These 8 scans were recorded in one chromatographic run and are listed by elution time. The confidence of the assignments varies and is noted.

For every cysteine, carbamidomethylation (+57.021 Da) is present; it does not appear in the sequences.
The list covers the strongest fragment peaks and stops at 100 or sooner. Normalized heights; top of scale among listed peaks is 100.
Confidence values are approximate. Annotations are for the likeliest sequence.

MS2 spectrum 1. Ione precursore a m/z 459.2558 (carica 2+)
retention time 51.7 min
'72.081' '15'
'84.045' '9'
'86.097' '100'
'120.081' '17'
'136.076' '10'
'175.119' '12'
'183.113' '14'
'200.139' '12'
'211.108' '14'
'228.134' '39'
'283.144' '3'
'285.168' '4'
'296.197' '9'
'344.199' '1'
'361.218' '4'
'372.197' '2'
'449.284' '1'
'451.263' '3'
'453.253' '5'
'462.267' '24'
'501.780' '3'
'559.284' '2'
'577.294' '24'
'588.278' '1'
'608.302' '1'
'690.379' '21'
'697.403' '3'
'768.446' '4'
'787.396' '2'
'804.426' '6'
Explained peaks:
ion	m/z
imm. V	72.081
imm. L/I	86.097
y_1+	175.119
a_2+	200.139
b_2-NH3+	211.108
b_2+	228.134
y_3+	361.218
y_4+	462.267
y_5-H2O+	559.284
y_5+	577.294
y_6+	690.379
y_7-NH3+	787.396
y_7+	804.426
Top candidate: LNIDTSVR (prob. 0.99)
Mass error: -0.8 ppm

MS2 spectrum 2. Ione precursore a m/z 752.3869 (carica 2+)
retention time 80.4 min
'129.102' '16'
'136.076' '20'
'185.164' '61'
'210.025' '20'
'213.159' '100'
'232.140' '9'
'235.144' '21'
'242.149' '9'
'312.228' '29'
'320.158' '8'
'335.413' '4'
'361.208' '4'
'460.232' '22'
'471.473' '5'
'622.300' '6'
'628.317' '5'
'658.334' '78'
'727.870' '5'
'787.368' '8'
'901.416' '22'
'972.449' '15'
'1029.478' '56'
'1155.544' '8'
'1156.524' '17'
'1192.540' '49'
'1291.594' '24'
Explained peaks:
ion	m/z
imm. Y	136.076
a_2+	185.164
b_2+	213.159
y_2+	232.140
b_3+	312.228
internal VYG	320.158
y_4+	460.232
y_6+	658.334
y_7+	787.368
y_8+	901.416
y_9+	972.449
y_10+	1029.478
y_11+	1192.540
Top candidate: LVVYGANEPTPMGR (prob. 0.99)
Mass error: +2.7 ppm

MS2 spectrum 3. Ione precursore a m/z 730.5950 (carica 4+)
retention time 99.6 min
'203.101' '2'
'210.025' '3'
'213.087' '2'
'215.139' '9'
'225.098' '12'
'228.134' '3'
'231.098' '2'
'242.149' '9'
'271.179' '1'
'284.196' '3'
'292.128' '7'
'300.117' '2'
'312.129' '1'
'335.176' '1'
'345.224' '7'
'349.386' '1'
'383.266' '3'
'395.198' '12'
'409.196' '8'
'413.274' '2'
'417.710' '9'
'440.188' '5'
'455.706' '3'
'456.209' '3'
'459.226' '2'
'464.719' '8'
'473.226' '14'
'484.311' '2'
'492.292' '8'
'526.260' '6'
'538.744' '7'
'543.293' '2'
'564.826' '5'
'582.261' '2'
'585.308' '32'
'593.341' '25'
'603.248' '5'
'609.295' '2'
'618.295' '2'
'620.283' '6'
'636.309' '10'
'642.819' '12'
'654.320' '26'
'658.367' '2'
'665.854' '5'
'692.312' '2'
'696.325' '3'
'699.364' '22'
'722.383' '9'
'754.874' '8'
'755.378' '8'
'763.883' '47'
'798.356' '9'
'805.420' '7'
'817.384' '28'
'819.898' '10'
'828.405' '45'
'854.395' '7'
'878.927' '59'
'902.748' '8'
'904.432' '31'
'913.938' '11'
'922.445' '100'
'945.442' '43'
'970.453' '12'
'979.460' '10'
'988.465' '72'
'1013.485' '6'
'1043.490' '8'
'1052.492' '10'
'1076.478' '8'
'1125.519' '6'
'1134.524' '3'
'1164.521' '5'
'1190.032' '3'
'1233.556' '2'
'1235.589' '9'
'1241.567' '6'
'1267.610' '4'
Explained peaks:
ion	m/z
internal TE-CO	203.101
internal TE-H2O	213.087
b_2+	215.139
internal SH	225.098
internal TE	231.098
y_2-NH3+	271.179
internal QY	292.128
internal SHS	312.129
y_3+	345.224
b_7++	409.196
internal SHSQ	440.188
b_8++	473.226
y_4+	492.292
b_5+	526.260
b_9++	538.744
b_10++	582.261
y_9++	585.308
y_5+	593.341
b_6-H2O+	636.309
y_10++	642.819
b_6+	654.320
y_11++	699.364
y_6+	722.383
y_12-H2O++	754.874
y_12-H2O++ iso1	755.378
y_12++	763.883
b_7+	817.384
y_13-NH3++	819.898
y_13++	828.405
y_14++	878.927
y_15-NH3++	913.938
y_15++	922.445
b_8+	945.442
y_16-NH3++	979.460
y_17-NH3++	1043.490
b_9+	1076.478
y_10-NH3+	1267.610
Top candidate: TISHSQYQMSTEEIDRQYETFGLR (prob. 0.99)
Mass error: +0.1 ppm

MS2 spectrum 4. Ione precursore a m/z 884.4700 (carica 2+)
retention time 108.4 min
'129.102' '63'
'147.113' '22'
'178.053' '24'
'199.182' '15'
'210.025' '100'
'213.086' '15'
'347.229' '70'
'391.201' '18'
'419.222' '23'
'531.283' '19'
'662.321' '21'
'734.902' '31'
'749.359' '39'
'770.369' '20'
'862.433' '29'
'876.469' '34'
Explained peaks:
ion	m/z
y_1-H2O+	129.102
y_1+	147.113
y_3+	347.229
b_3+	391.201
Top candidate: KFDNNAGFSVDLITVK (prob. 0.60)

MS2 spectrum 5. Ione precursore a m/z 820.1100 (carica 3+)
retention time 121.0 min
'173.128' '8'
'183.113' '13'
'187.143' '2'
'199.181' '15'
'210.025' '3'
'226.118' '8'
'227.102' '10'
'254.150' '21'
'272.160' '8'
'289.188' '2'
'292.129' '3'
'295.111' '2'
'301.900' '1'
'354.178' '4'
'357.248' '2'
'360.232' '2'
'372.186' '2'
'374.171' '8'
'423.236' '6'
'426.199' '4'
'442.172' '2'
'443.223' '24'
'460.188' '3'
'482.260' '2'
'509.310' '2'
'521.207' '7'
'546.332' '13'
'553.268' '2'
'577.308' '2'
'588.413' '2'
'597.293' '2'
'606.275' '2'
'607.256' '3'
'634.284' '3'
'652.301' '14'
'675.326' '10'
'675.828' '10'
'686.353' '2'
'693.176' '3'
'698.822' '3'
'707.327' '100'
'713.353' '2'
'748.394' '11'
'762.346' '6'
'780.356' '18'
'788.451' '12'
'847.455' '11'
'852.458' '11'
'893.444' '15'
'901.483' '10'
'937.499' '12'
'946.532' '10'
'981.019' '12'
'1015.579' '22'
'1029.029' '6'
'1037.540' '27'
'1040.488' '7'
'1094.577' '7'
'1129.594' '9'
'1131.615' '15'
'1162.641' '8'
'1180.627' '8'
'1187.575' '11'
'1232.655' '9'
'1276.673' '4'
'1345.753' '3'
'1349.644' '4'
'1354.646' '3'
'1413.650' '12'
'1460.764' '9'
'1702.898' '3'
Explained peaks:
ion	m/z
a_2+	173.128
b_2-H2O+	183.113
b_3-H2O+	254.150
b_3+	272.160
y_3+	360.232
internal NSAV	372.186
b_5-NH3+	482.260
y_5+	546.332
y_7+	748.394
y_8+	847.455
y_17++	901.483
y_9+	946.532
y_20-NH3++	1029.029
y_20++	1037.540
y_22++	1129.594
y_11+	1131.615
y_12+	1232.655
y_13+	1345.753
y_14+	1460.764
y_16+	1702.898
Top candidate: VTAINSAVEIDLTGQVVSDSVGKR (prob. 0.99)
Mass error: +0.3 ppm

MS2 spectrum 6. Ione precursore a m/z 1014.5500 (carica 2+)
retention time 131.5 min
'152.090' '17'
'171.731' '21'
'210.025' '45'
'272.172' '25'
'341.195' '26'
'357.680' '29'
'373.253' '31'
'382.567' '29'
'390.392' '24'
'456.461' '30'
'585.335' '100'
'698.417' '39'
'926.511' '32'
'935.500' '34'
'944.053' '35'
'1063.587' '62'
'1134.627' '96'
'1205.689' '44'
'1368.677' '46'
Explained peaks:
ion	m/z
y_3+	373.253
y_5+	585.335
y_6+	698.417
y_9+	1063.587
y_10+	1134.627
Top candidate: LAFLNTYAAHEVLPDVVR (prob. 0.90)
Mass error: +0.7 ppm

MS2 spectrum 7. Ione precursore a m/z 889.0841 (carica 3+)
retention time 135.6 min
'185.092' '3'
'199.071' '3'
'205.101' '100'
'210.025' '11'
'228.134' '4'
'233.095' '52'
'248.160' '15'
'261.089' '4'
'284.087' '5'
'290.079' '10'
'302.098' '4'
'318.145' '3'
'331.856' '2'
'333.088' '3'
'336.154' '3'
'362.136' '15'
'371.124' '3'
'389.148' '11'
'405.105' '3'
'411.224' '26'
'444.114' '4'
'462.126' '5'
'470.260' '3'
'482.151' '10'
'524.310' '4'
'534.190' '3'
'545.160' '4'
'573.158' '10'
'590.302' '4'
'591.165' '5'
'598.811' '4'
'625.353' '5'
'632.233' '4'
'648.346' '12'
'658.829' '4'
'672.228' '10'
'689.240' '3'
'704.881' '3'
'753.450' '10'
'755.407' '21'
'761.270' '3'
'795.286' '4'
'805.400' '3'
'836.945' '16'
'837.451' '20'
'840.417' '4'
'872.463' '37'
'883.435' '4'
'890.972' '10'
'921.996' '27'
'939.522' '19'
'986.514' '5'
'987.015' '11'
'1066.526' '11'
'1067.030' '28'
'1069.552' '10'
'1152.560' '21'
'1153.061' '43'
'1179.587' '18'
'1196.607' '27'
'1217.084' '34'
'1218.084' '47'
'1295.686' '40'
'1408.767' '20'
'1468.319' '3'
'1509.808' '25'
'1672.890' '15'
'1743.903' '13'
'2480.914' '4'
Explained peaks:
ion	m/z
a_2+	205.101
internal VQ	228.134
b_2+	233.095
y_2+	248.160
internal ME	261.089
internal EGD-H2O	284.087
internal CE	290.079
internal EGD	302.098
internal AYT-H2O	318.145
internal GDC	333.088
internal AYT	336.154
b_3+	362.136
internal CEV	389.148
internal DCE	405.105
y_3+	411.224
internal EGDC	462.126
y_8++	470.260
y_4+	524.310
b_5+	534.190
y_10-NH3++	590.302
y_10++	598.811
y_5+	625.353
y_11++	648.346
y_12++	704.881
y_6+	753.450
y_13++	755.407
y_14++	836.945
y_14++ iso1	837.451
y_15++	872.463
y_16++	921.996
y_8+	939.522
y_17++	986.514
y_17++ iso1	987.015
y_18++	1066.526
y_18++ iso1	1067.030
y_20++	1152.560
y_20++ iso1	1153.061
y_10-NH3+	1179.587
y_10+	1196.607
y_21++	1217.084
y_11+	1295.686
y_12+	1408.767
y_13+	1509.808
y_14+	1672.890
y_15+	1743.903
Top candidate: TMEGDCEVAYTIVQEGEKTIYTK (prob. 0.99)
Mass error: +0.2 ppm

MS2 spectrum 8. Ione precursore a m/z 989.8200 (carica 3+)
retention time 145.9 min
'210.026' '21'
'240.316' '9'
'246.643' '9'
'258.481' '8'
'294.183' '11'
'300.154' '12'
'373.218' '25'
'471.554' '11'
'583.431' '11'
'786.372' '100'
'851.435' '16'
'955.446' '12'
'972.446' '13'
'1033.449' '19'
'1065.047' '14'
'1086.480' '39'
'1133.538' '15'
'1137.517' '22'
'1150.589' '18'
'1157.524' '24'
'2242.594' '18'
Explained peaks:
ion	m/z
y_3+	373.218
y_7+	786.372
y_9+	972.446
y_10+	1086.480
b_11-NH3+	1133.538
b_11+	1150.589
y_11+	1157.524
Top candidate: GQGINPDLLNQPITYWANGEPSNDPTR (prob. 0.60)

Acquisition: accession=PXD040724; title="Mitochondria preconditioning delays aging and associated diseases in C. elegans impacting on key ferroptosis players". Taxon: Caenorhabditis elegans. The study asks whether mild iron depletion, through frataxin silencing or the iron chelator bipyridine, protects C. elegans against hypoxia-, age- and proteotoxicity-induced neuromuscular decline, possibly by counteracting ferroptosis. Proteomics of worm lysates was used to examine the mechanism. Recorded for this sample: material: whole worms; extract: tryptic digest of worm lysate. The enzyme used for digestion was trypsin. Instrument | Q Exactive.